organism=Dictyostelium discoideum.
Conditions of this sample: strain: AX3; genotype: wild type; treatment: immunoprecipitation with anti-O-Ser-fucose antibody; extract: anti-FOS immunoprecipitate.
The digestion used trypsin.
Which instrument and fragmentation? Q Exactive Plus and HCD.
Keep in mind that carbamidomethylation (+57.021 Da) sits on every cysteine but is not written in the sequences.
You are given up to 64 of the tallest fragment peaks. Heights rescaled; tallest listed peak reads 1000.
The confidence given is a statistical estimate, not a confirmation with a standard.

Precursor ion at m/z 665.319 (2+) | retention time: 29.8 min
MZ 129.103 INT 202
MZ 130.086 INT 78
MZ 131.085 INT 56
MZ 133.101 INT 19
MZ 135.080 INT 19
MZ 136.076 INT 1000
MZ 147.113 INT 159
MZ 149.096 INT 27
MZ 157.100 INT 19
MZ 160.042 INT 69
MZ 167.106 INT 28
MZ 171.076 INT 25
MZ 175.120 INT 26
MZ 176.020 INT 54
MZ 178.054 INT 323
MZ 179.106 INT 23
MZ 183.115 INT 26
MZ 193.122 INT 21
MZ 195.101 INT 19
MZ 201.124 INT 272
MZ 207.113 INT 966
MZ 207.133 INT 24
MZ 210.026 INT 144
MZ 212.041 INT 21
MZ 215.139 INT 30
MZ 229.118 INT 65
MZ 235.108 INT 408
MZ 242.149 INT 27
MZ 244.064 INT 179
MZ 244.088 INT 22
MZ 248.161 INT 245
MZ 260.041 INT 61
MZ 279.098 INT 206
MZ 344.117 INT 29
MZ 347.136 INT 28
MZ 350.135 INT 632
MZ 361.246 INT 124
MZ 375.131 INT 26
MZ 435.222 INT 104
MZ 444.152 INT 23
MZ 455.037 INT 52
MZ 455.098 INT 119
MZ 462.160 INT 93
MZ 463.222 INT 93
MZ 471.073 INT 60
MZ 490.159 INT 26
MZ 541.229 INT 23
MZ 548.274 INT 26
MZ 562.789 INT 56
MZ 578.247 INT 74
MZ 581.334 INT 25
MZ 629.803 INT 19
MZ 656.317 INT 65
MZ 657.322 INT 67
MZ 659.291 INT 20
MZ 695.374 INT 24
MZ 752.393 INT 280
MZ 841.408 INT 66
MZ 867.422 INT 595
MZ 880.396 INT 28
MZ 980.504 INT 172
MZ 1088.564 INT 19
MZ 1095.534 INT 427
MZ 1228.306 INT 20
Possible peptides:
#1 AYDIDGNGYITK 99%
PTMs: none
Theoretical neutral mass: 1328.6248 Da
Bonds covered: 10 of 11
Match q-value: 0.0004
Protein match: Recoverin family protein DDB_G0274781 (DDB_G0274781, Q86A72)
Protein positions: 125-136
Organism: Dictyostelium discoideum
Precursor neutral mass: 1328.623 Da
Residues whose order the peaks leave open: G8-Y9
Marked peaks: 147.11 = y_1; 248.16 = y_2; 361.25 = y_3; 581.33 = y_5; 695.37 = y_6; 752.39 = y_7; 867.42 = y_8; 980.50 = y_9; 1095.53 = y_10; 548.27 = y_10²⁺; 629.80 = y_11²⁺; 235.11 = b_2; 350.14 = b_3; 463.22 = b_4; 578.25 = b_5; 129.10 = y_1-H2O; 130.09 = y_1-NH3; 207.11 = a_2; 435.22 = a_4; 656.32 = precursor-H2O²⁺; 201.12 = int DI-CO; 215.14 = int IT; 229.12 = int DI; 279.10 = int YD; 136.08 = Imm-Y